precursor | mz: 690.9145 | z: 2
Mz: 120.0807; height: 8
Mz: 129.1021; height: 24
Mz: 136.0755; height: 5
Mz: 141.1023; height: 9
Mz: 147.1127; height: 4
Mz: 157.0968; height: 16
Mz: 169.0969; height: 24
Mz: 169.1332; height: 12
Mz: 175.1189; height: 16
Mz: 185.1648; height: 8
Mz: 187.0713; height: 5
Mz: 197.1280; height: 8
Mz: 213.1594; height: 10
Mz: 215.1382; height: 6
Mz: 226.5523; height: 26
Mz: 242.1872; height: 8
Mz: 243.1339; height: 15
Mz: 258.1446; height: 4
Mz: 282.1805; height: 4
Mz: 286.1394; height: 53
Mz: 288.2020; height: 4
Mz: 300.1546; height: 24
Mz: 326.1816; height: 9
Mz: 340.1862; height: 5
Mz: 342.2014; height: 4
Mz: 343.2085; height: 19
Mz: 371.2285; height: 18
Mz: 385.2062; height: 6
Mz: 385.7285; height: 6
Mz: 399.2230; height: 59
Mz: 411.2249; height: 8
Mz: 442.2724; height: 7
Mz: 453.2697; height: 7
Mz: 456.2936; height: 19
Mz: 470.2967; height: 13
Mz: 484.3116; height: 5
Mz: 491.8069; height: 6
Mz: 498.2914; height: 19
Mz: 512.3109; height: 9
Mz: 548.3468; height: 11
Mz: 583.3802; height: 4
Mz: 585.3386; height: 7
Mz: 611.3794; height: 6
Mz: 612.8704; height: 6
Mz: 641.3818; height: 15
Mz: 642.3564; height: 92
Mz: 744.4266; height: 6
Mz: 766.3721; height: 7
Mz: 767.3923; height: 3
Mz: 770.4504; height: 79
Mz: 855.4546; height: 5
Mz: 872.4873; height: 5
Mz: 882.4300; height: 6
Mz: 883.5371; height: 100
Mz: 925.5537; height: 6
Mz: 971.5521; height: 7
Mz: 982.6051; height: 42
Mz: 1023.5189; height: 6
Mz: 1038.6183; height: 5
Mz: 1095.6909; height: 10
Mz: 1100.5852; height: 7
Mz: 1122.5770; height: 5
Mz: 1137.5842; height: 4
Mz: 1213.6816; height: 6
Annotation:
mz,ion
883.5371,y8
642.3564,y6
770.4504,y7
399.2230,b4
286.1394,b3
982.6051,y9
129.1021,a2
300.1546,internal GEL
169.0969,internal PA
456.2936,y4
343.2085,y3
498.2914,b5
371.2285,a4
175.1189,y1
157.0968,b2
243.1339,internal EL
641.3818,y12++
470.2967,a5
548.3468,y10++
1095.6909,y10
213.1594,internal LV
326.1816,y3-NH3
141.1023,internal PA-CO
411.2249,internal EIPA
185.1648,internal LV-CO
242.1872,internal LK
442.2724,y8++
585.3386,y5
215.1382,internal EL-CO
612.8704,y11++
385.7285,y7++
491.8069,y9++
611.3794,b6
187.0713,internal GE
1038.6183,b10
340.1862,internal EIP
282.1805,internal IPA
583.3802,a6
342.2014,internal ELV
258.1446,a3
Best hit: VGELVLKGEIPAR
Probability correct: 99%
Next best: nothing close
Modifications: none
Molecular formula: C62H109N17O18
Bond coverage: 11 of 12
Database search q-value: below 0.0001
Organism: Fervidobacterium pennivorans
Specificity: one end was not made by the enzyme
Order taken from the database: P11-A12

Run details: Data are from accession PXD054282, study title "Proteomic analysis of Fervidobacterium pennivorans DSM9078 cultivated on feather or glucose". The biological material was derived from Fervidobacterium pennivorans DSM 9078. Protein cleavage by trypsin. Data acquired on Orbitrap Exploris 480.